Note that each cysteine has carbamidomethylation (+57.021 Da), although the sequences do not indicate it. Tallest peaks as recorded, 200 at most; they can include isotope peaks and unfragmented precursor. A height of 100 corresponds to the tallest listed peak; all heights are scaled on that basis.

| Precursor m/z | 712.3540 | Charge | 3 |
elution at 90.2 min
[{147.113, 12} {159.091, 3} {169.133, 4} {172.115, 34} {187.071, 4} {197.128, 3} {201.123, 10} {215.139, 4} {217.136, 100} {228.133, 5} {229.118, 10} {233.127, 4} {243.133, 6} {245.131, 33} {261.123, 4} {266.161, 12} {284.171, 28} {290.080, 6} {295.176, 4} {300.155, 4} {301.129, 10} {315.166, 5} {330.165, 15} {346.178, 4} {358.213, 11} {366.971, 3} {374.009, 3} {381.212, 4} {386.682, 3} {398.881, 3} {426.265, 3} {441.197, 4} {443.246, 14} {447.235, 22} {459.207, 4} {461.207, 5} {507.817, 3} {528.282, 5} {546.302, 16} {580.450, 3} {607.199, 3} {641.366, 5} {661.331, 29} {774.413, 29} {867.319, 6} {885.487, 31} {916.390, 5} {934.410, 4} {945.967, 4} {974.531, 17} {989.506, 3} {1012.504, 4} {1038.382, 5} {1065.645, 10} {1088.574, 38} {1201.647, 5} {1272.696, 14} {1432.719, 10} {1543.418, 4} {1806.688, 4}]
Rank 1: MLTDLECAINSLIDVYHK
Confidence: near certain, 99%
Also possible: none found
PTMs: only the fixed ones
Monoisotopic mass: 2134.0439 Da
Error: -1.7 ppm
Matched intensity: 72%
Bond coverage: 14 of 17
Residues whose order the peaks leave open: M1-L2, L5-E6, S11-L12
Fragment assignments:
- 217.136: a2
- 1088.574: y9
- 245.131: b2
- 661.331: y5
- 774.413: y6
- 284.171: y2
- 447.235: y3
- 974.531: y8
- 546.302: y4
- 330.165: LTD internal
- 443.246: LTDL internal
- 1272.696: y11
- 147.113: y1
- 266.161: y2-H2O
- 1432.719: y12
- 229.118: DL internal
- 301.129: YH internal
- 201.123: SL internal
- 243.133: LE internal
- 290.080: EC internal
- 1201.647: y10
- 315.166: INS internal
- 916.390: b8-H2O
- 461.207: b4
- 228.133: IN internal
- 945.967: y16 2+
- 459.207: TDLE internal
- 346.178: b3
- 215.139: LT internal
- 197.128: LT-H2O internal

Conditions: The sample was prepared from Bos taurus. Rumen fluid bead-beaten in SDS/DTT lysis buffer, brief SDS-PAGE clean-up, in-gel reduction, alkylation and trypsin digestion, C18 ZipTip; nano-LC-MS/MS on Q Exactive HF, label-free quantification (FragPipe/IonQuant). Experimental condition: material: rumen fluid; extract: SDS lysate, in-gel tryptic digest. The protein sample was treated with trypsin for digestion. Instrument of acquisition: Q Exactive HF.